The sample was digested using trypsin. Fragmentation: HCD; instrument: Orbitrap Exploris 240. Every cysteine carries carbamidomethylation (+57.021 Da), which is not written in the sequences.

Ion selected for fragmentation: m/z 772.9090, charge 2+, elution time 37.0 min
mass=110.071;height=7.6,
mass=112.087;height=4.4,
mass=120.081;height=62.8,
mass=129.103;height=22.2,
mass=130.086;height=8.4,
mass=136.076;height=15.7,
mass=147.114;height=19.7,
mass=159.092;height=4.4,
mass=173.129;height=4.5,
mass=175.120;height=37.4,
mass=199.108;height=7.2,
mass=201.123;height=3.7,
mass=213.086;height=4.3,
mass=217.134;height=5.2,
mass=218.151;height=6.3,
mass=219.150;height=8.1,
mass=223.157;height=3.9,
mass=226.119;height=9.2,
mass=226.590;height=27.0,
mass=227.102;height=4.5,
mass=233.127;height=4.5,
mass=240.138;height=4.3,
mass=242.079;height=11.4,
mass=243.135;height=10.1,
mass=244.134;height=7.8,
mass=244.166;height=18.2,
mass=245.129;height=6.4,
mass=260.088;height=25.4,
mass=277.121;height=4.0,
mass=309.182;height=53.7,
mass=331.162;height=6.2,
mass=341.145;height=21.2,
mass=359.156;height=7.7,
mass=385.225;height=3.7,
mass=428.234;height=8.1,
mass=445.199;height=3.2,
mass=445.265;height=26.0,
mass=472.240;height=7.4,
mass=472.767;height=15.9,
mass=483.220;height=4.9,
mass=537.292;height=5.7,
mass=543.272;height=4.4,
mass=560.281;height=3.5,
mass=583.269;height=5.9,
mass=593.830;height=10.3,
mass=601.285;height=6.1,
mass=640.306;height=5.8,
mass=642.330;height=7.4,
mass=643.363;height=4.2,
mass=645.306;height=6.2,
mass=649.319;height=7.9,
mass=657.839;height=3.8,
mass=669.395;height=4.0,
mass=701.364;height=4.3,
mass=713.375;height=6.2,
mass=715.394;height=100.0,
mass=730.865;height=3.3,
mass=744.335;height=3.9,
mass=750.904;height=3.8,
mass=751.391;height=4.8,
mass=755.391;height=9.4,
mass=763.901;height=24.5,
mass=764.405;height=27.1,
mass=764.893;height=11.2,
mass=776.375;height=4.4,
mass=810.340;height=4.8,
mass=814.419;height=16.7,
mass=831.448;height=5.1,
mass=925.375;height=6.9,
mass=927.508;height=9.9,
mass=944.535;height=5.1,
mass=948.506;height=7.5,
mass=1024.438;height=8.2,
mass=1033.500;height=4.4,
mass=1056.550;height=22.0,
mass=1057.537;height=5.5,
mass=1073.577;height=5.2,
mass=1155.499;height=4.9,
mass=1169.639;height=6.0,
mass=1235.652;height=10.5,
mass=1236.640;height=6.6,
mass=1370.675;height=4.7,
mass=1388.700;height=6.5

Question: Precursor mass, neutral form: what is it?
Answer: Neutral mass: 1543.803 Da; formula: (m/z − 1.00728) × 2.

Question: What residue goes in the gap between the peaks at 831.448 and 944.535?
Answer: The separation is 113.087, consistent with leucine or isoleucine (L/I) at residue mass 113.084.

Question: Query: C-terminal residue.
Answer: Arginine (R).

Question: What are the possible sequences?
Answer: DGSVLQ(deam)LTAVDNRR (99%)

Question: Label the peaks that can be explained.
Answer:
imm. R-NH3	112.09
y1	175.12
b3-H2O	242.08
internal-LQ(deam)	243.14
b3	260.09
a4	331.16
b4-H2O	341.15
b4	359.16
y3-NH3	428.23
y3	445.27
b5	472.24
y8^2	472.77
y9^2	537.29
y4-NH3	543.27
y4	560.28
b6-H2O	583.27
y10^2	593.83
b6	601.29
y5-NH3	642.33
y11^2	643.36
y6-NH3	713.38
y13^2	715.39
p-H2O^2	763.90
p-NH3^2	764.41
y7-NH3	814.42
y7	831.45
y8-NH3	927.51
y8	944.54
y9-NH3	1056.55
y9	1073.58
y10-NH3	1169.64
b13	1370.68

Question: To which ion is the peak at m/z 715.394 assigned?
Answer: m/z 715.394 corresponds to y13^2, i.e. the last 13 residues (GSVLQLTAVDNRR), charge 2+.